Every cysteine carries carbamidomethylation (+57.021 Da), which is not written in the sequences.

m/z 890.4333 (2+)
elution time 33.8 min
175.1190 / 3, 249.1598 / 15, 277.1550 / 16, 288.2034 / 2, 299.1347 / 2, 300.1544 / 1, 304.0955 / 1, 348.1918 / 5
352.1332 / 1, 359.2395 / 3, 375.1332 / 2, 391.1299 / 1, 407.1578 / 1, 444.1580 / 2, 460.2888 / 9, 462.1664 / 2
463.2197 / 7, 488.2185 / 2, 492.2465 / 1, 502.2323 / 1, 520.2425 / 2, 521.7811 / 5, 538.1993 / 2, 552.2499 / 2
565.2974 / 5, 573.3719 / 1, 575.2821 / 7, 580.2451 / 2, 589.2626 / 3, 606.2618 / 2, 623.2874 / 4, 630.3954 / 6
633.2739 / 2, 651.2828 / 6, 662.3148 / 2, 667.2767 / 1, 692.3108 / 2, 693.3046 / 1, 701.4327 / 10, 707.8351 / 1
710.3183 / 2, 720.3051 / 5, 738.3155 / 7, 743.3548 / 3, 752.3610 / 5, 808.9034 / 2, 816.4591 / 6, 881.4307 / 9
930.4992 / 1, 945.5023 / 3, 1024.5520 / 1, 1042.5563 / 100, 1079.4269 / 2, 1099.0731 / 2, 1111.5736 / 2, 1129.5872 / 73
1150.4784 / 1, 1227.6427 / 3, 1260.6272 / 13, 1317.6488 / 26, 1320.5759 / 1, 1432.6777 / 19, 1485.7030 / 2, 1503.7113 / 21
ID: YLADGMSPEDAGITAIR
How sure: 99%
Modified residues: none | Error: +0.6 ppm | Matched intensity: 91% | Bond coverage: 16 of 16 | Source protein: N(4)-(Beta-N-acetylglucosaminyl)-L-asparaginase (FEAC_28500, A0A0D8FQ55) | Measured neutral mass: 1778.852 Da | Order taken from the database: none
Annotated peaks:
- 175.1190: y1
- 288.2034: y2
- 359.2395: y3
- 460.2888: y4
- 573.3719: y5
- 630.3954: y6
- 701.4327: y7
- 816.4591: y8
- 945.5023: y9
- 1042.5563: y10
- 521.7811: y10^2+
- 1129.5872: y11
- 565.2974: y11^2+
- 1260.6272: y12
- 1317.6488: y13
- 1432.6777: y14
- 1503.7113: y15
- 752.3610: y15^2+
- 808.9034: y16^2+
- 277.1550: b2
- 348.1918: b3
- 463.2197: b4
- 520.2425: b5
- 651.2828: b6
- 738.3155: b7
- 1150.4784: b11
- 1320.5759: b13
- 1024.5520: y10-H2O
- 1111.5736: y11-H2O
- 707.8351: y14-H2O^2+
- 1485.7030: y15-H2O
- 743.3548: y15-H2O^2+
- 502.2323: b5-H2O
- 633.2739: b6-H2O
- 720.3051: b7-H2O
- 249.1598: a2
- 492.2465: a5
- 623.2874: a6
- 710.3183: a7
- 881.4307: parent-H2O^2+
- 300.1544: internal LAD
- 304.0955: internal DGM
- 375.1332: internal ADGM
- 391.1299: internal DGMS

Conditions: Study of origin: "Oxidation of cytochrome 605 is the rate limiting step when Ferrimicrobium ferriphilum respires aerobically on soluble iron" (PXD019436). Source organism: Ferrimicrobium acidiphilum DSM 19497. Sample conditions: strain: DSM 19497; material: cells. Digestion was done with trypsin. Precursors were fragmented using HCD; instrument: Orbitrap Fusion.